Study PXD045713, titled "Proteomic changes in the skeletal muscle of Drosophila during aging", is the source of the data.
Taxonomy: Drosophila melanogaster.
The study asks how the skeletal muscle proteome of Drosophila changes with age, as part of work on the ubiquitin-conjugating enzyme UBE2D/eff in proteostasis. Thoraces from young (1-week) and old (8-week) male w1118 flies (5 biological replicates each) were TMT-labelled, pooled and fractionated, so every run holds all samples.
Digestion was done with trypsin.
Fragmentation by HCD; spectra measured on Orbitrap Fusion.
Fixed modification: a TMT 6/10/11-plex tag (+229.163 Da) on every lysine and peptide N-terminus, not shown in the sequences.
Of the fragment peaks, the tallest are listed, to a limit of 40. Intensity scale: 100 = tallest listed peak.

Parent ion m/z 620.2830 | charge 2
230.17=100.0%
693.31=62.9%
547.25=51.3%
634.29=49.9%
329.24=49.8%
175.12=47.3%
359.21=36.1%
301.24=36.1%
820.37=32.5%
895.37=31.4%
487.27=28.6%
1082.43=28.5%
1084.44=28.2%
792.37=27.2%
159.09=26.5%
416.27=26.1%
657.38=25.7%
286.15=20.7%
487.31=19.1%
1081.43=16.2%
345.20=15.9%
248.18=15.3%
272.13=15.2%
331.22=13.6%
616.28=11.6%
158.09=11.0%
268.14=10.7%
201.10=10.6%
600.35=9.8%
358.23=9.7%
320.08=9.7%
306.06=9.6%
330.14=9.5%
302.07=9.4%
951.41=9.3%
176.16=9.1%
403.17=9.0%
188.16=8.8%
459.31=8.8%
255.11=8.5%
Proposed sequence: DSDSWMNR (confident, 99%)
Mods: only the fixed ones | Chemical formula: C48[13C]4H79N14[15N]O18S | Share of listed intensity explained: 52% | Neutral mass: 1238.551 Da
Marked peaks:
230.17=100.0% intact tag
693.31=62.9% y5
547.25=51.3% b3
634.29=49.9% b4
329.24=49.8% none
175.12=47.3% y1
359.21=36.1% none
301.24=36.1% none
820.37=32.5% b5
895.37=31.4% y7
487.27=28.6% none
1082.43=28.5% none
1084.44=28.2% none
792.37=27.2% a5
159.09=26.5% immonium W
416.27=26.1% none
657.38=25.7% none
286.15=20.7% none
487.31=19.1% none
1081.43=16.2% none
345.20=15.9% b1
248.18=15.3% none
272.13=15.2% y2-NH3
331.22=13.6% none
616.28=11.6% b4-H2O
158.09=11.0% y1-NH3
268.14=10.7% none
201.10=10.6% none
600.35=9.8% none
358.23=9.7% none
320.08=9.7% none
306.06=9.6% none
330.14=9.5% none
302.07=9.4% none
951.41=9.3% b6
176.16=9.1% none
403.17=9.0% y3-NH3
188.16=8.8% none
459.31=8.8% none
255.11=8.5% none